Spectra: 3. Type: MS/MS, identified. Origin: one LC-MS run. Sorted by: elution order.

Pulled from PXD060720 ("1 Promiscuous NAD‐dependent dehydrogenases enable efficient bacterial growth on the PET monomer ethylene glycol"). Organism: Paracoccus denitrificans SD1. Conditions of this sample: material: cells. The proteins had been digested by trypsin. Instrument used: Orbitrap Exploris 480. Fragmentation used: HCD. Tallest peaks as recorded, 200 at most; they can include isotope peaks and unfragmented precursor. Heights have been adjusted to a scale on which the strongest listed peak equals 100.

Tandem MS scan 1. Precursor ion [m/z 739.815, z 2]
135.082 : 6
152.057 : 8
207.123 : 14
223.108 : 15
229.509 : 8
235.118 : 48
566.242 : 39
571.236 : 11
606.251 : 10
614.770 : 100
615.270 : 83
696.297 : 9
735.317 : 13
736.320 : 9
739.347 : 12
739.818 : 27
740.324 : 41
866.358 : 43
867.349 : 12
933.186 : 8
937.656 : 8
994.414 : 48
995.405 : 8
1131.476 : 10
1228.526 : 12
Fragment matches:
* 735.32 = y7
* 866.36 = y8
* 994.41 = y9
* 1131.48 = y10
* 566.24 = y10++
* 1228.53 = y11
* 614.77 = y11++
* 696.30 = y12++
* 606.25 = y11-NH3++
* 223.11 = a2
* 739.82 = p++
* 207.12 = internal PH-CO
* 235.12 = internal PH
* 615.27 = y11++ 13C
* 736.32 = y7 13C
* 740.32 = p++ 13C
Sequence: SYPHQMSGGQCQR
Confidence: probable
Next best: -
Protein: ABC transporter related protein (Pden_1668, A1B2M1)

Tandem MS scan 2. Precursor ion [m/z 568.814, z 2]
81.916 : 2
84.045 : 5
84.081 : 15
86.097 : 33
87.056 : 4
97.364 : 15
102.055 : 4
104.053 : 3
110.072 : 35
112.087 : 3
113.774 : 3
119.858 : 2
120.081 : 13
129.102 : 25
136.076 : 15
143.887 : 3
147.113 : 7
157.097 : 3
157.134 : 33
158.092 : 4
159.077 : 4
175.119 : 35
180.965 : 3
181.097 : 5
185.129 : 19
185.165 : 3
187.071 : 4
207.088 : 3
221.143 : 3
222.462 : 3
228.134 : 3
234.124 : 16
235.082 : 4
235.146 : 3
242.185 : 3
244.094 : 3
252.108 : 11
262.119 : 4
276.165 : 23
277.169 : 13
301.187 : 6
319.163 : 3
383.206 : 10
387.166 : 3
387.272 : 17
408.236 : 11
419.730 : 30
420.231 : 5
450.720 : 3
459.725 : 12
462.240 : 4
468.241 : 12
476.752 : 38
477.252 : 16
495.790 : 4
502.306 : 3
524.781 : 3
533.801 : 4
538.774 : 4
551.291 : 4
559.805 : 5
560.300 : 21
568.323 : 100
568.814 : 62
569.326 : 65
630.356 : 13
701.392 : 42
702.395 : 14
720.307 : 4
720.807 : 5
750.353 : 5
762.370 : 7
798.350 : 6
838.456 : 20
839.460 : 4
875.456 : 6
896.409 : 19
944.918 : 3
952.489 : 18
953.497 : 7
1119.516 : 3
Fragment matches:
* 175.12 = y1
* 387.27 = y3
* 630.36 = y5
* 701.39 = y6
* 838.46 = y7
* 419.73 = y7++
* 952.49 = y8
* 476.75 = y8++
* 185.13 = b2
* 750.35 = b7
* 158.09 = y1-NH3
* 468.24 = y8-NH3++
* 524.78 = y9-NH3++
* 157.13 = a2
* 559.81 = p-H2O++
* 560.30 = p-NH3++
* 568.81 = p++
* 228.13 = internal IN
* 244.09 = internal QD
* 252.11 = internal NH
* 84.05 = Imm-Q-NH3
* 86.10 = Imm-L/I
* 87.06 = Imm-N
* 110.07 = Imm-H
* 112.09 = Imm-R-NH3
* 420.23 = y7++ 13C
* 477.25 = y8++ 13C
* 702.40 = y6 13C
* 839.46 = y7 13C
* 953.50 = y8 13C
Sequence: AINHAQDLVR
Confidence: confident
Next best: -
Formula: C48H81N17O15; Protein: Putative chromosome segregation SMC protein (Pden_1524, A1B280)

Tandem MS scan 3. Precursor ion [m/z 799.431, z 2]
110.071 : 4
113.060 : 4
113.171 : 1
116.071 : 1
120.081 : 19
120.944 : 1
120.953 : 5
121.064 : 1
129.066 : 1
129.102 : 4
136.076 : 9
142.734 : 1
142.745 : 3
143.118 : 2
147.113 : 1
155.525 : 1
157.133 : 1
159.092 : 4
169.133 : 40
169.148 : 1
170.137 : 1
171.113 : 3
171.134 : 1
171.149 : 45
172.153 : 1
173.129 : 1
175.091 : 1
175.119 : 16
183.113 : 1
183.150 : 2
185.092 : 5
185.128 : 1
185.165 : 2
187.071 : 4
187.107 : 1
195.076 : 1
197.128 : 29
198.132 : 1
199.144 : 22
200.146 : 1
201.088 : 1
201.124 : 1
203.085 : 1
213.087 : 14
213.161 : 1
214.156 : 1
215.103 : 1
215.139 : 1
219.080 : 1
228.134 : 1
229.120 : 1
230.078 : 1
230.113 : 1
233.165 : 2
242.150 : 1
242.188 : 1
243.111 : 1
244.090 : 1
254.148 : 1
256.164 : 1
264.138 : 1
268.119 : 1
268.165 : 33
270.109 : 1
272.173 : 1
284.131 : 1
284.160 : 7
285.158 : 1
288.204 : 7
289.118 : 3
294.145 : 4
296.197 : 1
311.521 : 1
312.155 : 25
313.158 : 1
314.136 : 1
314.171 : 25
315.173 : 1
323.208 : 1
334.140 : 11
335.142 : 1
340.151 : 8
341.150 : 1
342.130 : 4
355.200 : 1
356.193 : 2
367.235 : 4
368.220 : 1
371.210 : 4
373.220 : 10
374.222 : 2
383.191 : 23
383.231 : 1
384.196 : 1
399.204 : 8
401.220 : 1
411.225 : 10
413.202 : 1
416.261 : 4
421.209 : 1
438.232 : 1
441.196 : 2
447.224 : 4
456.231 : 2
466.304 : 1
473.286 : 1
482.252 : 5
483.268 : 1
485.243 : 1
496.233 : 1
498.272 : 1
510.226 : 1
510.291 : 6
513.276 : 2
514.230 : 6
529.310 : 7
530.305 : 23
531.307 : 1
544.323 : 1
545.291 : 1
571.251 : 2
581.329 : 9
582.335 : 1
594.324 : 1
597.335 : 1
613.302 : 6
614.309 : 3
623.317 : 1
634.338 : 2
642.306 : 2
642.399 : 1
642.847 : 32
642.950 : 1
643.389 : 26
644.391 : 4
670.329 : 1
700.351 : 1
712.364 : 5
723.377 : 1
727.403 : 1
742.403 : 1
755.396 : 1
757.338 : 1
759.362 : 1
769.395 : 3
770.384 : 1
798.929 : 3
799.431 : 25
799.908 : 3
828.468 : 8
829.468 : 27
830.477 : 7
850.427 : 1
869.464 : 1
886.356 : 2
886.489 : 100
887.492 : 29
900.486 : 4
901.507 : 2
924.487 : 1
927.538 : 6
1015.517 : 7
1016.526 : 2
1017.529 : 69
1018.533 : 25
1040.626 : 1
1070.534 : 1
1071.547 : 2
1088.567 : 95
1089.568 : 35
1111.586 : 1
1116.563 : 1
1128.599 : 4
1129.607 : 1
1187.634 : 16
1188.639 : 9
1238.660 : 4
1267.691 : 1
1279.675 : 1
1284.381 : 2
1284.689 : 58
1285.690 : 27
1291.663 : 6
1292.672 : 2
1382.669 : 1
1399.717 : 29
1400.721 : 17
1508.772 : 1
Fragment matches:
* 175.12 = y1
* 288.20 = y2
* 416.26 = y3
* 530.31 = y4
* 643.39 = y5
* 829.47 = y6
* 886.49 = y7
* 1017.53 = y8
* 1088.57 = y9
* 1187.63 = y10
* 594.32 = y10++
* 1284.69 = y11
* 642.85 = y11++
* 1399.72 = y12
* 199.14 = b2
* 314.17 = b3
* 411.23 = b4
* 510.29 = b5
* 581.33 = b6
* 712.36 = b7
* 769.40 = b8
* 513.28 = y4-NH3
* 869.46 = y7-NH3
* 1071.55 = y9-NH3
* 634.34 = y11-NH3++
* 171.15 = a2
* 383.23 = a4
* 799.43 = p++
* 143.12 = internal VA-CO
* 169.13 = internal PV-CO
* 171.11 = internal VA
* 175.09 = internal AM-CO
* 185.09 = internal DP-CO
* 187.11 = internal VD-CO
* 197.13 = internal PV
* 203.09 = internal AM
* 213.09 = internal DP
* 214.16 = internal QL-CO
* 215.10 = internal VD
* 228.13 = internal LN
* 242.15 = internal QL
* 243.11 = internal NQ
* 268.17 = internal PVA
* 312.16 = internal VDP
* 356.19 = internal LNQ
* 383.19 = internal DPVA
* 399.20 = internal PVAM
* 456.23 = internal PVAMG
* 642.31 = internal PVAMGW
* 159.09 = Imm-W
* 170.14 = internal PV-CO 13C
* 172.15 = a2 13C
* 198.13 = internal PV 13C
* 200.15 = b2 13C
* 313.16 = internal VDP 13C
* 315.17 = b3 13C
* 384.20 = internal DPVA 13C
* 531.31 = y4 13C
* 582.34 = b6 13C
* 644.39 = y5 13C
* 830.48 = y6 13C
* 887.49 = y7 13C
* 1018.53 = y8 13C
* 1089.57 = y9 13C
* 1188.64 = y10 13C
* 1285.69 = y11 13C
* 1400.72 = y12 13C
Sequence: VVDPVAMGWLNQLR
Confidence: confident
Next best: -
Formula: C72H116N20O19S; Protein: Uracil-xanthine permease (Pden_1277, A1B1I8)